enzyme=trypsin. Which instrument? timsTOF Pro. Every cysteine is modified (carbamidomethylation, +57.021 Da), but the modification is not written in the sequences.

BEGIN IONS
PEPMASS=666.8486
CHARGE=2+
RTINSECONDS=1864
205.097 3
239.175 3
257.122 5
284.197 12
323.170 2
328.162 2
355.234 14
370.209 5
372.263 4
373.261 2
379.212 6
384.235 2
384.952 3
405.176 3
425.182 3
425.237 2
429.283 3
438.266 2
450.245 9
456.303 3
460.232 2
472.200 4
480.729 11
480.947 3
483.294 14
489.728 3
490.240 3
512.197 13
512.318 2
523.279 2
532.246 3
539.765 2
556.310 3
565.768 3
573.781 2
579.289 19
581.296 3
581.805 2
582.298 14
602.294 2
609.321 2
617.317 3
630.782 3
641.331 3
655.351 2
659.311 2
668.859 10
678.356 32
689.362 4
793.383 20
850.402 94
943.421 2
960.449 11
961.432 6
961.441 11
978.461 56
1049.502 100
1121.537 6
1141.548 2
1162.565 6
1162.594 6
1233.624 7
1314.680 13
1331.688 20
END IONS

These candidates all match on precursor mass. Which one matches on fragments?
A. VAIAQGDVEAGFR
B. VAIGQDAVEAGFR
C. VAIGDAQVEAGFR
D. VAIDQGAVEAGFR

Candidate A.

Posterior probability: 0.99
Assignments: 205.097 (GF internal), 284.197 (b3+), 355.234 (b4+), 370.209 (IAQG internal), 379.212 (y3+), 405.176 (EAGF internal), 450.245 (y4+), 480.729 (y9-H2O++), 483.294 (b5+), 489.728 (y9++), 523.279 (b6-NH3+), 579.289 (y5+), 581.805 (y11++), 617.317 (y12++), 655.351 (b7+), 678.356 (y6+), 793.383 (y7+), 850.402 (y8+), 960.449 (y9-H2O+), 961.441 (y9-NH3+), 978.461 (y9+), 1049.502 (y10+), 1141.548 (b12-NH3+), 1162.594 (y11+), 1233.624 (y12+)